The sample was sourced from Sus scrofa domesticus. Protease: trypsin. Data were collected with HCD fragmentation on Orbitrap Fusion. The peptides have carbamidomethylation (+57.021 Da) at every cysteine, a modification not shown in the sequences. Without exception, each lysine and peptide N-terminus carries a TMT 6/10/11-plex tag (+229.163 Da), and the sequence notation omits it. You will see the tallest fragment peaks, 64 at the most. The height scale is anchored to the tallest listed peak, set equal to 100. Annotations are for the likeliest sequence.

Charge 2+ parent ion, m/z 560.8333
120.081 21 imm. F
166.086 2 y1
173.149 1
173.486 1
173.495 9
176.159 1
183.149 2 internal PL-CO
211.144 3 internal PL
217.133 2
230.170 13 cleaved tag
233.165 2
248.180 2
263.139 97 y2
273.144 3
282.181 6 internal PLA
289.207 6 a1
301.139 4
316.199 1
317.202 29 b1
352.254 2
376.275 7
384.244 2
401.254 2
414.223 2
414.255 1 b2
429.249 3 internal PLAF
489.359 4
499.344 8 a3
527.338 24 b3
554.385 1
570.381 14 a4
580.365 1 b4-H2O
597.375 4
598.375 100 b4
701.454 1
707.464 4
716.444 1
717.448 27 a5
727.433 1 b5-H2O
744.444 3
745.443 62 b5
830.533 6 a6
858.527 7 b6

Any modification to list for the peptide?
No modification to report.

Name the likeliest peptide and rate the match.
SPLAFIPF (99%)

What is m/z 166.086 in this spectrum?
Assignment for m/z 166.086: y1, i.e. the last residue (F), charge 1+.